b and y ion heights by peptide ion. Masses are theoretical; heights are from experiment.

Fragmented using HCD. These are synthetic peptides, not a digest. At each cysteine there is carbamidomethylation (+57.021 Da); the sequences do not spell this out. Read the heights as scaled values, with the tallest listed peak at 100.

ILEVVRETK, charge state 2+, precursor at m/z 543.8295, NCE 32
147.113 7 y1
227.175 37 b2
248.160 15 y2
356.218 12 b3
366.224 2 y6²⁺
430.745 17 y7²⁺
455.286 3 b4
487.287 43 y8²⁺
533.304 7 y4
632.373 19 y5
710.456 2 b6
731.441 31 y6
839.499 10 b7
860.484 100 y7
940.546 4 b8
973.568 25 y8

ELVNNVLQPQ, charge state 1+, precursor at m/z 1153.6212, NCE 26
147.076 3 y1
243.134 6 b2
244.129 26 y2
342.202 6 b3
372.188 19 y3
456.245 12 b4
485.272 2 y4
570.288 50 b5
669.357 100 b6
782.441 52 b7
910.499 75 b8
1007.552 3 b9

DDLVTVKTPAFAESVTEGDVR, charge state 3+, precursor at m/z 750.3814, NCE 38
175.119 19 y1
231.061 14 b2
274.187 100 y2
344.145 34 b3
389.214 2 y3
443.214 8 b4
446.236 20 y4
544.261 5 b5
575.278 15 y5
643.330 2 b6
676.326 50 y6
775.394 15 y7
862.427 26 y8
872.472 9 b8
991.469 10 y9
1040.562 5 b10
1062.506 9 y10
1209.575 2 y11
1377.664 6 y13

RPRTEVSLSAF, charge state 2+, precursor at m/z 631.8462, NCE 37
166.086 100 y1
237.123 29 y2
254.161 5 b2
320.680 45 b5²⁺
324.155 7 y3
413.730 56 b7²⁺
470.272 26 b8²⁺
513.788 80 b9²⁺
549.307 30 b10²⁺
623.340 67 y6
939.537 9 b8
1009.531 16 y9
1106.584 21 y10

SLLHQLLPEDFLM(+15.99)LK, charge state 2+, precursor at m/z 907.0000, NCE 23
147.113 3 y1
260.197 5 y2
407.232 5 y3
451.266 23 b4
579.325 28 b5
667.385 16 y5
692.409 41 b6
750.400 49 y12²⁺
782.412 4 y6
805.493 100 b7
806.942 16 y13²⁺
833.947 6 b14²⁺
1008.507 97 y8
1031.588 3 b9
1121.591 29 y9
1146.615 9 b10
1234.675 22 y10
1362.734 13 y11
1406.768 3 b12
1499.793 1 y12

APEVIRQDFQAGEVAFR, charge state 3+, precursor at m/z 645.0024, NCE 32
169.097 19 b2
175.119 11 y1
298.140 15 b3
322.187 5 y2
393.224 14 y3
397.208 7 b4
455.243 8 b8²⁺
492.293 24 y4
528.777 4 b9²⁺
592.807 9 b10²⁺
621.336 28 y5
628.325 3 b11²⁺
666.393 2 b6
678.357 70 y6
712.357 21 y12²⁺
721.357 1 b13²⁺
749.394 73 y7
768.900 48 y13²⁺
818.434 66 y14²⁺
877.453 18 y8
882.955 100 y15²⁺
909.479 19 b8
931.481 19 y16²⁺
1024.521 12 y9
1056.547 15 b9
1139.548 3 y10
1184.606 5 b10
1267.607 3 y11

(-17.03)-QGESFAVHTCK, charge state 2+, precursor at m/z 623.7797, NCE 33
147.113 17 y1
169.061 12 b2
298.103 36 b3
307.143 39 y2
322.663 3 y5²⁺
358.181 8 y6²⁺
385.135 52 b4
408.191 63 y3
431.716 20 y7²⁺
475.232 21 y8²⁺
532.204 26 b5
539.753 2 y9²⁺
545.250 100 y4
568.264 1 y10²⁺
603.241 35 b6
644.318 55 y5
702.309 4 b7
715.356 100 y6
839.368 9 b8
862.424 27 y7
940.416 4 b9
949.456 14 y8
1100.447 4 b10